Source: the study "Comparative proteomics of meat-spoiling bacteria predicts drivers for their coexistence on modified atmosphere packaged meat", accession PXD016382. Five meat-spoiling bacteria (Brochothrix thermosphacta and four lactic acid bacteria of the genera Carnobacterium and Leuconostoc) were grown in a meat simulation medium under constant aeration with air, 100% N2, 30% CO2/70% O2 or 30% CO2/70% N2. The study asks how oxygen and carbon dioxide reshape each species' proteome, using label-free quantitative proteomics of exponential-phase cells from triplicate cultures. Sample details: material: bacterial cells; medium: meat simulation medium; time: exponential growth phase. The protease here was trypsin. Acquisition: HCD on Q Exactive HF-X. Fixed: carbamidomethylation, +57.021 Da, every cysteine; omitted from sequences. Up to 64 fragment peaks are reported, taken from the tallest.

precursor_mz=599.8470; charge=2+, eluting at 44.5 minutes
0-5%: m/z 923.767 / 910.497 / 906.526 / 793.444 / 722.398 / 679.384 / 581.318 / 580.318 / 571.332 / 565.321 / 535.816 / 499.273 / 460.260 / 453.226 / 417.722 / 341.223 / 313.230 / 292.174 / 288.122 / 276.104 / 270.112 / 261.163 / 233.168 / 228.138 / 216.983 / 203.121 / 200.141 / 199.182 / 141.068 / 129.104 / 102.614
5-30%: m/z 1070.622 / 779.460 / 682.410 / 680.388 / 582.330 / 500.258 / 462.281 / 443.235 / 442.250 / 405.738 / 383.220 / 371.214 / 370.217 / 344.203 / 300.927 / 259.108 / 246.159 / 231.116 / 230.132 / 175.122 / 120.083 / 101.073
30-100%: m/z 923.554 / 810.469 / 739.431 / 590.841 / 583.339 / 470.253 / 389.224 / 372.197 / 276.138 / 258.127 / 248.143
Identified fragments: y1+ +R (175.122); y2+ +A (246.159); y3+ +H (383.220); y4+ +S (470.253); y5+ +L (583.339); y5++ (292.174); y6+ +V (682.410); y7+ +G (739.431); y7++ (370.217); y8+ +A (810.469); y8++ (405.738); y9+ +L (923.554); y9++ (462.281); y10+ +F (1070.622); y10++ (535.816); b2+ +QF (276.138); b3+ +L (389.224); b4+ +A (460.260); y4-NH3+ (453.226); y7-NH3+ (722.398); y8-NH3+ (793.444); y9-NH3+ (906.526); b2-H2O+ (258.127); b2-NH3+ (259.108); b3-H2O+ (371.214); b3-NH3+ (372.197); b4-H2O+ (442.250); b4-NH3+ (443.235); b5-H2O+ (499.273); b5-NH3+ (500.258); a1+ (101.073); a2+ (248.143); p-H2O++ (590.841); AGV internal (228.138); FL-CO internal (233.168); FL internal (261.163); LAGV internal (341.223); imm. F (120.083)
Likeliest peptide: QFLAGVLSHAR, probability 99%
Modified residues: none
Elemental formula: C54H87N17O14
Theoretical neutral mass: 1197.6618 Da
Protein: Glutamine synthetase (glnA, A0AAW8RGU0)
Location: 273-283
Organism: Carnobacterium divergens
Measured neutral mass: 1197.679 Da
Residues the ladder does not order: none